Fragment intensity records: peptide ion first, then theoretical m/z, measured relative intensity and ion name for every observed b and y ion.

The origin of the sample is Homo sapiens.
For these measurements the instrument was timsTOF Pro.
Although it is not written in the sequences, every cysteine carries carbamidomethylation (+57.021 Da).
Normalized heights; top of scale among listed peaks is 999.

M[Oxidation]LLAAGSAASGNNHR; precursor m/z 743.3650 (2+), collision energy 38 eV
374.211 810 b3
426.221 162 y3
445.248 702 b4
516.285 999 b5
597.285 486 y5
684.317 661 y6
755.354 554 y7
826.391 716 y8
913.423 648 y9
970.445 135 y10
1041.482 851 y11
1112.519 446 y12
1225.603 567 y13

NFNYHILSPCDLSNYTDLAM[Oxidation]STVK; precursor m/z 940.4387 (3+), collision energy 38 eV
262.119 597 b2
347.229 327 y3
376.162 672 b3
434.261 440 y4
491.250 383 y9++
495.246 264 b8++
539.225 251 b4
543.772 320 b9++
572.781 496 y10++
581.296 308 y5
623.787 320 b10++
629.803 465 y11++
652.333 773 y6
673.319 339 y12++
676.284 659 b5
681.301 999 b11++
729.861 434 y13++
737.843 528 b12++
765.417 478 y7
781.359 509 b13++
789.368 603 b6
838.380 289 b14++
880.444 459 y8
902.452 390 b7
915.916 371 y16++
919.912 383 b15++
959.432 327 y17++
970.436 540 b16++
981.492 396 y9
989.484 666 b8
1015.974 138 y18++
1027.949 609 b17++
1072.516 609 y19++
1084.491 220 b18++
1141.046 138 y20++
1144.555 138 y10
1193.528 540 b20++
1246.567 302 b10
1258.598 320 y11
1279.599 547 y22++
1345.630 145 y12
1361.594 63 b11
1474.678 276 b12

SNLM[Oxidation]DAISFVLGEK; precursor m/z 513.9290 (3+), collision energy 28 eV
202.082 356 b2
315.166 318 b3
333.177 70 y3
346.703 528 y6++
446.261 776 y4
462.202 325 b4
545.329 407 y5
577.229 821 b5
648.266 630 b6
692.398 70 y6
761.350 159 b7
779.430 999 y7
848.382 369 b8
892.514 223 y8
995.450 159 b9

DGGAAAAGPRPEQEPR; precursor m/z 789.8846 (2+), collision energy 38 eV
272.172 896 y2
372.151 999 b5
529.273 749 y4
755.368 676 y6
824.401 529 b10
1178.555 779 b13
1307.597 558 b14

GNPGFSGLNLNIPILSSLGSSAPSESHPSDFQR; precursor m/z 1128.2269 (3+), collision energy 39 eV
326.146 521 b4
473.214 417 b5
560.246 582 b6
617.268 469 b7
643.792 999 y11++
679.310 209 y12++
730.352 582 b8
749.358 547 y6
794.853 764 y15++
938.427 495 y18++
957.479 374 b10
973.449 365 y8
1071.522 556 b11
1100.037 487 y21++
1184.606 443 b12
1189.523 113 y10
1213.601 200 y23++
1286.576 200 y11
1327.164 513 y25++
1412.217 495 y27++
1455.733 582 y28++